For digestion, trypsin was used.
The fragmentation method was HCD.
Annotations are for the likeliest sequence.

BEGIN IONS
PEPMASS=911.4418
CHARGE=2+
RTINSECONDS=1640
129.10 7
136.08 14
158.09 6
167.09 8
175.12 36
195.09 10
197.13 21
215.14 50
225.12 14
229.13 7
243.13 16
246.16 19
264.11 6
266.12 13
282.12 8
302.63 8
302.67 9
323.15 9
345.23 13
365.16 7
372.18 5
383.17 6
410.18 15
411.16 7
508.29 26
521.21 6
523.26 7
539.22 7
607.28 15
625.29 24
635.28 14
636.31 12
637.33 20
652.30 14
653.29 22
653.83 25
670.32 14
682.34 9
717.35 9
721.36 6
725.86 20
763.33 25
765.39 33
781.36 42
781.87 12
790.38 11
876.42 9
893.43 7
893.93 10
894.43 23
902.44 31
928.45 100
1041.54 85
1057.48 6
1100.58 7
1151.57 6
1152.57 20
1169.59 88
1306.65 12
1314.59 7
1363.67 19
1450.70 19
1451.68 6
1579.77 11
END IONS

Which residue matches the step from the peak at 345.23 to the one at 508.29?
The spacing of 163.06 matches tyrosine (Y), whose residue mass is 163.06.

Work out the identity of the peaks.
175.12,y1 +R
246.16,y2 +A
345.23,y3 +V
508.29,y4 +Y
637.33,y5 +E
765.39,y6 +Q
928.45,y7 +Y
1041.54,y8 +I
1169.59,y9 +Q
1306.65,y10 +H
653.83,y10^2+
1363.67,y11 +G
682.34,y11^2+
1450.70,y12 +S
725.86,y12^2+
1579.77,y13 +E
790.38,y13^2+
243.13,b2 +EI
372.18,b3 +E
653.29,b6 +SGH
781.36,b7 +Q
894.43,b8 +I
1057.48,b9 +Y
1314.59,b11 +QE
158.09,y1-NH3
229.13,y2-NH3
1151.57,y9-H2O
1152.57,y9-NH3
717.35,y12-NH3^2+
781.87,y13-NH3^2+
225.12,b2-H2O
635.28,b6-H2O
763.33,b7-H2O
876.42,b8-H2O
215.14,a2
625.29,a6
902.44,precursor-H2O^2+
167.09,GH-CO internal
195.09,GH internal
264.11,SGH-H2O internal
266.12,HQ internal
282.12,SGH internal
323.15,GHQ internal
410.18,SGHQ internal
411.16,ESGH internal
136.08,immonium Y

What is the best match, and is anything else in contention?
{"EIESGHQIYQEYVAR": "99%"}

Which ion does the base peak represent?
It is y7 at m/z 928.45: the last 7 residues (YQEYVAR), charge 1+.

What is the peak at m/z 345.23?
You are looking at y3 at m/z 345.23, which corresponds to the last 3 residues (VAR), charge 1+.